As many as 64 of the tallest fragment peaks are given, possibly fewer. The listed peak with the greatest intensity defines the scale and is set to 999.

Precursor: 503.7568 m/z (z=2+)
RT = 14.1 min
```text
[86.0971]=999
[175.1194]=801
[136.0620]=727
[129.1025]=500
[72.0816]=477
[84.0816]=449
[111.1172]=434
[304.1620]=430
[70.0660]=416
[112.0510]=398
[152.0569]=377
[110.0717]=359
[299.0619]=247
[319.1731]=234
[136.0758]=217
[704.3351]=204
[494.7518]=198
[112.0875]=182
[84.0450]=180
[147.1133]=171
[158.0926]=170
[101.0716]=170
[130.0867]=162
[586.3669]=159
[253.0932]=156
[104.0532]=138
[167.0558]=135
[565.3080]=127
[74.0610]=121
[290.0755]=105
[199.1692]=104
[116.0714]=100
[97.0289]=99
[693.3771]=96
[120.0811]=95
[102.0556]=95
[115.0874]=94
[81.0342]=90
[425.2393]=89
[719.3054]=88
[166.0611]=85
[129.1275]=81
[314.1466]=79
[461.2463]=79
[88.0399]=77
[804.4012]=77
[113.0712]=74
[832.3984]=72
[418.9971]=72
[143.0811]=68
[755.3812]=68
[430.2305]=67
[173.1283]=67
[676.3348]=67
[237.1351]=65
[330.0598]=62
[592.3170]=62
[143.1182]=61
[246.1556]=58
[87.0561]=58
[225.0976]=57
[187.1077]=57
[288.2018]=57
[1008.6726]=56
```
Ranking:
1) [+27.9949]-ERQGGYIR | 0.45
Precursor neutral mass: 1005.499 Da
Marked peaks: 175.12 y1, 288.20 y2, 565.31 y5, 693.38 y6, 425.24 y7++, 314.15 b2, 719.31 b6, 832.40 b7, 158.09 y1-NH3, 676.33 y6-NH3, 804.40 a7, 494.75 prec-H2O++, 84.05 E-H2O immonium, 86.10 L/I immonium, 101.07 Q immonium, 102.06 E immonium, 112.09 R-NH3 immonium, 136.08 Y immonium

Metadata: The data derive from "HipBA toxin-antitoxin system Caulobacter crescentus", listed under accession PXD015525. Organism: Caulobacter vibrioides NA1000. Sample conditions: strain: NA1000; material: cells; genotype: wild type; time: exponential phase; medium: PYE; extract: SCX fraction, IMAC phosphopeptide enrichment. Protein cleavage by trypsin. The instrument in this experiment was Q Exactive; ions were fragmented by HCD.